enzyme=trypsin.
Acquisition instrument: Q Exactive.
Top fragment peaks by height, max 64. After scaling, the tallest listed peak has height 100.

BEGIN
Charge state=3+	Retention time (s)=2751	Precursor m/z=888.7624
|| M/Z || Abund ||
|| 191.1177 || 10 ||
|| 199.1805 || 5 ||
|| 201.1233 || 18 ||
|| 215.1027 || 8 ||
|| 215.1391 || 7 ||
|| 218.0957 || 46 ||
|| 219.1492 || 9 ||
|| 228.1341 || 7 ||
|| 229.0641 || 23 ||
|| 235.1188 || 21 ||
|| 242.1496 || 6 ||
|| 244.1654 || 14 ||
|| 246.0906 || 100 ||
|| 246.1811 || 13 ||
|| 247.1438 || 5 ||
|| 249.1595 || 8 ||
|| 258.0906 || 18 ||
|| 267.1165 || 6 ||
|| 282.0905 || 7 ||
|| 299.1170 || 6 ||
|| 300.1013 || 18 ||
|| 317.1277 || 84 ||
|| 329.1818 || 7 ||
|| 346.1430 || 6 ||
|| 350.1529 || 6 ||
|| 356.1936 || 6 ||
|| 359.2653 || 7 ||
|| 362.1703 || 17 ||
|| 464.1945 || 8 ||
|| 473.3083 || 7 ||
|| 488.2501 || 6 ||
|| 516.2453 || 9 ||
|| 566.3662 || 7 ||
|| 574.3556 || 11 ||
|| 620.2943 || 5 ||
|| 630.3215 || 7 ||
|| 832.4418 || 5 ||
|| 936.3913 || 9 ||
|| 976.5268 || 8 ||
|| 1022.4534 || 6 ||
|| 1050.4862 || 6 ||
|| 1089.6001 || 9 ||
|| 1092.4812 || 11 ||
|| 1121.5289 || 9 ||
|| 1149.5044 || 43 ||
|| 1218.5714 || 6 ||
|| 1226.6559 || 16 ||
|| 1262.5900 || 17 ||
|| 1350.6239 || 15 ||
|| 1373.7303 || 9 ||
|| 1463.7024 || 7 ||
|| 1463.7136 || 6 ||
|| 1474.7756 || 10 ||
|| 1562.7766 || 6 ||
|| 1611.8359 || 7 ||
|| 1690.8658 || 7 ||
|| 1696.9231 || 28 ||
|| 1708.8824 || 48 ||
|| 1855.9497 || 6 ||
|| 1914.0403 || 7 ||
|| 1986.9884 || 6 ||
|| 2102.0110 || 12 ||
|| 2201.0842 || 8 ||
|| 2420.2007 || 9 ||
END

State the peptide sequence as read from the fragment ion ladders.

The precursor is at m/z 888.7624, its charge is 3+, and its neutral mass is 2663.265 Da.

For the y series, read from the C-terminus and start from water plus a proton (19.018):
y2 246.1811: +227.1633 = a gap that fits K + V (order open)
y3 359.2653: +113.0842 = L/I
y4 473.3083: +114.0430 = N
y5 574.3556: +101.0473 = T
y? 1089.6001: +515.2445 = a stretch of undetermined residues
y? 1226.6559: +137.0558 = H
y? 1373.7303: +147.0744 = F
y? 1474.7756: +101.0453 = T
y? 1611.8359: +137.0603 = H
y? 1708.8824: +97.0465 = P
y? 1855.9497: +147.0673 = F
y? 1986.9884: +131.0387 = M
y? 2102.0110: +115.0226 = D
y? 2201.0842: +99.0732 = V
End of the y ladder to MH+: 463.19 = a stretch of undetermined residues

b series, read from the N-terminus, starting from a proton (1.007):
b2 246.0906: +245.0833 = a gap that fits M + N (order open)
b3 317.1277: +71.0371 = A
b4 464.1945: +147.0668 = F

Together the steps give <245.0833>AFVDMFPHTFH<515.2445>TNL<227.1633>, with each open stretch written as its mass. I and L are not distinguished.

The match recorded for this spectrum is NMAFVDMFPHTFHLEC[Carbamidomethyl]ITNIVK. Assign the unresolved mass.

245.0833: NM, 245.083 by calculation
515.2445: LEC[Carbamidomethyl]I, 515.241 by calculation
227.1633: VK, 227.163 by calculation
Calculated mass 2663.270 Da; observed 2663.265 Da.

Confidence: very strong
Peak assignments: internal VD = 215.10; internal IT = 215.14; a_2 = 218.10; internal FV-CO = 219.15; internal NI = 228.13; b_2-NH3 = 229.06; internal PH = 235.12; b_2 = 246.09; y_2 = 246.18; internal FV = 247.14; b_3-H2O = 299.12; b_3-NH3 = 300.10; b_3 = 317.13; internal ITN = 329.18; internal VDM = 346.14; internal MAF = 350.15; y_3 = 359.27; internal FVD = 362.17; b_4 = 464.19; y_4 = 473.31; internal LEC[Carbamidomethyl]I = 516.25; y_5 = 574.36; internal PHTFH = 620.29; y_9 = 1089.60; y_10 = 1226.66; y_11 = 1373.73; y_12 = 1474.78; y_13 = 1611.84; y_14-H2O = 1690.87; y_14 = 1708.88; y_15 = 1855.95; y_16 = 1986.99; y_17 = 2102.01; y_18 = 2201.08